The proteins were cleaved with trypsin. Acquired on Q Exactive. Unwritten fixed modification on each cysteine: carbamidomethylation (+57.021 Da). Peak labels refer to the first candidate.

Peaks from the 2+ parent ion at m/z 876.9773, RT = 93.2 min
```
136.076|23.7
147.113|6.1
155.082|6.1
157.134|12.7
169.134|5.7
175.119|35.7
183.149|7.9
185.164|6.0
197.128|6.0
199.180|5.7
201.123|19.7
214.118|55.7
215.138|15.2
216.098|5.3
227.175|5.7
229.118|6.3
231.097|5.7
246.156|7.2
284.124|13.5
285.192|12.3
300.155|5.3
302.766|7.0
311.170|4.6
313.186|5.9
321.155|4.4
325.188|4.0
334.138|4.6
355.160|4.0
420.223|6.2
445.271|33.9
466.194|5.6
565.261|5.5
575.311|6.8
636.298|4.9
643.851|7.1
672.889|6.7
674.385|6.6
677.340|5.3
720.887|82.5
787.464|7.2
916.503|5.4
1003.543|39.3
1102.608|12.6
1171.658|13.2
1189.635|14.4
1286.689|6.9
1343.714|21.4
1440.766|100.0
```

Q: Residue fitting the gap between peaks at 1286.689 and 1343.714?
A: Observed difference: 57.025. Matching residue: glycine (G). Residue mass: 57.021.

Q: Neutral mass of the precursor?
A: In daltons, 1751.940, from (m/z − 1.00728) × 2.

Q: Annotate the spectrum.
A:
* 175.119 = y1 +R
* 246.156 = y2 +A
* 575.311 = y5 +ESL
* 674.385 = y6 +V
* 787.464 = y7 +L
* 916.503 = y8 +E
* 1003.543 = y9 +S
* 1102.608 = y10 +V
* 1189.635 = y11 +S
* 1286.689 = y12 +P
* 643.851 = y12(2+)
* 1343.714 = y13 +G
* 1440.766 = y14 +P
* 720.887 = y14(2+)
* 214.118 = b3 +GGV
* 313.186 = b4 +V
* 285.192 = a4
* 155.082 = PG internal
* 169.134 = VP-CO internal
* 197.128 = VP internal
* 201.123 = SL internal
* 229.118 = VE internal

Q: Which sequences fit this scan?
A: GGVVPGPSVSELVESLAR [secure, 99%]

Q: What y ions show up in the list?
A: y1, y2, y5, y6, y7, y8, y9, y10, y11, y12, y13 and y14.

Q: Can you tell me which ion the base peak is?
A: m/z 1440.766 is assigned as y14, that is, the last 14 residues (PGPSVSELVESLAR), charge 1+.

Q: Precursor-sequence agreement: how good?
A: The calculated m/z equals 876.9782; accordingly, the error equals -1.0 ppm.